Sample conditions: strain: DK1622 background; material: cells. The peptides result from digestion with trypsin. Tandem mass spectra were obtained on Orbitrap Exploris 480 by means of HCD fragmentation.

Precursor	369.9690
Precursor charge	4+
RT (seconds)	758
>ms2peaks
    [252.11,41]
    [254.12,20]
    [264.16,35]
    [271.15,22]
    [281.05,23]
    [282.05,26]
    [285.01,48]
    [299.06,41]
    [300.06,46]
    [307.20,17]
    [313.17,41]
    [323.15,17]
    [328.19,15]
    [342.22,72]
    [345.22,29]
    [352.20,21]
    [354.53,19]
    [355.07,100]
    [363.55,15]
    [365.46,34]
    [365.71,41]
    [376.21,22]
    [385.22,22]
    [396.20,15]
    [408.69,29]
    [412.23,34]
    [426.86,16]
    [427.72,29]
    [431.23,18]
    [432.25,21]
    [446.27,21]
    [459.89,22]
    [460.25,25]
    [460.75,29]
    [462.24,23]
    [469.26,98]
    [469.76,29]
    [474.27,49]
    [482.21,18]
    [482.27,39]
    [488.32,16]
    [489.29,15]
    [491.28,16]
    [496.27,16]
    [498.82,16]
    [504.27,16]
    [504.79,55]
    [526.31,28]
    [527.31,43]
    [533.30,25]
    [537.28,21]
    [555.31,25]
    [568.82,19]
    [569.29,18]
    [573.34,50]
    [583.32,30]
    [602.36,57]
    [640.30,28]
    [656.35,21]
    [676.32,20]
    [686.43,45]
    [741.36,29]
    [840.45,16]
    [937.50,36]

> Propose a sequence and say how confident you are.
QVLAKPGSITPHTK [99%]

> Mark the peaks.
- y3, 385.22
- y4, 482.27
- y5, 583.32
- y8, 840.45
- y9, 937.50
- y9^2+, 469.26
- y9^3+, 313.17
- y10^2+, 533.30
- y11^2+, 568.82
- y9-H2O^2+, 460.25
- y9-NH3^2+, 460.75
- b10-H2O^2+, 489.29
- parent-H2O^4+, 365.46
- parent-NH3^4+, 365.71

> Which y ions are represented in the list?
y3, y4, y5, y8, y9, y10 and y11.

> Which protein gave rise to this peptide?
Elongation factor Tu 2 (tuf2, Q1D776), residues 293 to 306 (other genes whose proteins hold it: 1).

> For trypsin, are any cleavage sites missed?
It has none.

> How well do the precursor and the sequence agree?
The error is +0.6 ppm relative to the theoretical m/z of 369.9688.